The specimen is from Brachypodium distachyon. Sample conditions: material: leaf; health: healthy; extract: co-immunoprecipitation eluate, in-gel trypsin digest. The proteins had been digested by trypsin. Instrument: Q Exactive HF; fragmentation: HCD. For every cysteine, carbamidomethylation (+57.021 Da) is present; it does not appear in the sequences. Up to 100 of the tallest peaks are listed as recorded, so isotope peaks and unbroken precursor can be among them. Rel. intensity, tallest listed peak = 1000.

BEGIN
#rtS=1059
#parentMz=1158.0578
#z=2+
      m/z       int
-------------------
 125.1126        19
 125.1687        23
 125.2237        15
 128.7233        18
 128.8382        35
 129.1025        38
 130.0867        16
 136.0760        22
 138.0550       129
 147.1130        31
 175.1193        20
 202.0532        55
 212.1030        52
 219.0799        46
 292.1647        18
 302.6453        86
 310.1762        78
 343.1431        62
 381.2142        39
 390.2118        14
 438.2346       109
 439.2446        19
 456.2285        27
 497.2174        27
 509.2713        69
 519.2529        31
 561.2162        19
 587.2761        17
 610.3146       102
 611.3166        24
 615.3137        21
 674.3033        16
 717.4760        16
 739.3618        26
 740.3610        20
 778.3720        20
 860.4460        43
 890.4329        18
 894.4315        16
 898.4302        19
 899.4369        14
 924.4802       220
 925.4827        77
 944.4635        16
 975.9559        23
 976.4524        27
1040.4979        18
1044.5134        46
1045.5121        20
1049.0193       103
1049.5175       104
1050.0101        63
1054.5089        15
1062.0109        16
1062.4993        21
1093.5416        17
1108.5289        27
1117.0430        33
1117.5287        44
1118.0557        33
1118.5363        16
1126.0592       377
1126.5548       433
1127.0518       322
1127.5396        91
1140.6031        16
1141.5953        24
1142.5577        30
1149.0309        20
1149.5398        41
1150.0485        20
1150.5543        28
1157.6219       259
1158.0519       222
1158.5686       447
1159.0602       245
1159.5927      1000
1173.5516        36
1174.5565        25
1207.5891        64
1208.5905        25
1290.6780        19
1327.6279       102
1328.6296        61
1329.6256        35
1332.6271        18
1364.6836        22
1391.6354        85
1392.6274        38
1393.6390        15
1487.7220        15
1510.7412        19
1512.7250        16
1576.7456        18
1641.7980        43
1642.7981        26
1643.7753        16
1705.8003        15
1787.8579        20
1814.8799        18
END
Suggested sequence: AM[+15.9949]PNMLMFRPADGKETAGAYK (firm)
Calculated monoisotopic mass: 2314.0908 Da
Precursor error: +4.4 ppm
Share of listed intensity explained: 51%
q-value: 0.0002
Source protein: transketolase (LOC100837200, I1H1V5)
Protein's organism: Brachypodium distachyon
Measured neutral mass: 2314.101 Da
Fragment assignments: 147.1130 y1+; 310.1762 y2+; 381.2142 y3+; 438.2346 y4+; 509.2713 y5+; 610.3146 y6+; 739.3618 y7+; 924.4802 y9+; 1207.5891 y12+; 1641.7980 y15+; 1049.0193 y19++; 219.0799 b2+; 561.2162 b5+; 674.3033 b6+; 1391.6354 b12+; 1576.7456 b14+; 1705.8003 b15+; 129.1025 y1-H2O+; 130.0867 y1-NH3+; 292.1647 y2-H2O+; 1040.4979 y19-NH3++; 497.2174 b5-CH4SO+; 1044.5134 b9-CH4SO+; 1327.6279 b12-CH4SO+; 1126.0592 prec-CH4SO++; 1149.5398 prec-NH3++; 1158.0519 prec++; 343.1431 internal PNM; 456.2285 internal PNML; 136.0760 immonium Y; 611.3166 y6+ 13C; 740.3610 y7+ 13C; 925.4827 y9+ 13C; 1045.5121 b9-CH4SO+ 13C; 1049.5175 y19++ 13C; 1050.0101 y19++ 13C2; 1126.5548 prec-CH4SO++ 13C; 1127.0518 prec-CH4SO++ 13C2; 1150.0485 prec-NH3++ 13C; 1150.5543 prec-NH3++ 13C2; 1208.5905 y12+ 13C; 1328.6296 b12-CH4SO+ 13C; 1329.6256 b12-CH4SO+ 13C2; 1392.6274 b12+ 13C; 1393.6390 b12+ 13C2; 1642.7981 y15+ 13C